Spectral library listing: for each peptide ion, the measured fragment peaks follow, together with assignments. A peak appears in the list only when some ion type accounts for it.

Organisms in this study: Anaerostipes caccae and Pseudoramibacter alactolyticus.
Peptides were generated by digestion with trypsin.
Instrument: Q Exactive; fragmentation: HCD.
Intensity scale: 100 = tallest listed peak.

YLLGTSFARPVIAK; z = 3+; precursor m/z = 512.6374
120.081 / 11 = immonium F; 129.103 / 19 = y_1-H2O+; 130.087 / 17 = y_1-NH3+; 136.076 / 100 = immonium Y; 147.113 / 26 = y_1+; 171.113 / 4 = internal LG; 197.129 / 2 = internal PV; 199.182 / 6 = internal LL-CO
200.140 / 3 = y_2-H2O+; 201.123 / 1 = y_2-NH3+; 218.150 / 17 = y_2+; 227.176 / 2 = internal LL; 249.160 / 57 = a_2+; 272.160 / 2 = internal LGT; 277.155 / 16 = b_2+; 331.234 / 3 = y_3+
494.798 / 4 = y_9++; 527.353 / 2 = y_5+; 545.325 / 6 = y_10++; 564.826 / 2 = y_11-H2O++; 573.834 / 20 = y_11++; 621.377 / 5 = y_12-H2O++; 621.868 / 3 = y_12-NH3++; 630.376 / 31 = y_12++
683.450 / 3 = y_6+; 686.915 / 3 = y_13++; 687.417 / 4 = y_13++ isotope; 754.489 / 5 = y_7+; 901.554 / 10 = y_8+; 988.594 / 9 = y_9+; 1089.629 / 3 = y_10+; 1146.664 / 9 = y_11+
Estimated confidence: 99%

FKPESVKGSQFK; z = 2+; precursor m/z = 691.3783
101.071 / 6 = immonium Q; 120.081 / 5 = immonium F; 129.102 / 100 = y_1-H2O+; 130.086 / 3 = y_1-NH3+; 147.113 / 6 = y_1+; 199.108 / 6 = internal PE-CO; 227.103 / 3 = internal PE; 276.171 / 14 = b_2+
294.181 / 4 = y_2+; 314.135 / 5 = internal PES; 440.743 / 3 = y_8++; 505.269 / 2 = y_9++; 544.791 / 4 = b_10++; 553.796 / 49 = y_10++; 566.290 / 11 = y_5+; 589.304 / 3 = b_5+
617.840 / 9 = y_11++; 694.385 / 7 = y_6+; 793.457 / 4 = y_7+; 880.497 / 11 = y_8+; 1009.528 / 4 = y_9+; 1089.549 / 2 = y_10-NH3+; 1106.582 / 52 = y_10+
Estimated confidence: 99%

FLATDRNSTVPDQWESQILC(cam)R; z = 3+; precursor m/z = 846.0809
175.119 / 9 = y_1+; 185.092 / 4 = internal PD-CO; 185.128 / 5 = internal LA; 201.123 / 4 = internal TV; 213.087 / 12 = internal PD; 233.166 / 20 = a_2+; 261.159 / 10 = b_2+; 329.184 / 3 = internal SQI
335.152 / 10 = y_2+; 341.146 / 27 = internal PDQ; 448.235 / 21 = y_3+; 494.749 / 5 = b_9-H2O++; 527.224 / 6 = internal PDQW; 561.317 / 16 = y_4+; 601.296 / 5 = y_9-H2O++; 601.790 / 6 = y_9-NH3++
656.268 / 8 = internal PDQWE; 689.378 / 17 = y_5+; 716.337 / 18 = y_11++; 776.412 / 57 = y_6+; 818.407 / 5 = b_7+; 905.451 / 70 = b_8+; 988.484 / 10 = b_9-H2O+; 1006.495 / 28 = b_9+
1077.573 / 50 = a_10+; 1087.570 / 5 = b_10-H2O+; 1088.550 / 7 = b_10-NH3+; 1091.534 / 44 = y_8+; 1105.565 / 100 = b_10+; 1129.539 / 5 = y_19-H2O++; 1138.548 / 22 = y_19++; 1202.559 / 9 = y_9-NH3+
1219.589 / 14 = y_9+; 1317.642 / 15 = b_12+; 1334.620 / 12 = y_10+; 1431.670 / 52 = y_11+; 1445.702 / 12 = b_13+
Estimated confidence: 99%

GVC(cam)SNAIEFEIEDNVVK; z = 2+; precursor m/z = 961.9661
133.043 / 32 = immonium C(cam); 147.112 / 17 = y_1+; 186.086 / 11 = internal NA; 248.068 / 10 = internal C(cam)S; 317.127 / 20 = b_3+; 362.114 / 14 = internal C(cam)SN; 459.291 / 25 = y_4+; 571.228 / 12 = b_6-H2O+
572.212 / 16 = b_6-NH3+; 574.315 / 22 = y_5+; 589.246 / 23 = b_6+; 816.442 / 25 = y_7+; 945.490 / 31 = y_8+; 1092.555 / 62 = y_9+; 1203.610 / 16 = y_10-H2O+; 1221.610 / 100 = y_10+
1334.689 / 72 = y_11+; 1405.711 / 36 = y_12+; 1519.749 / 15 = y_13+; 1606.824 / 26 = y_14+
Estimated confidence: 99%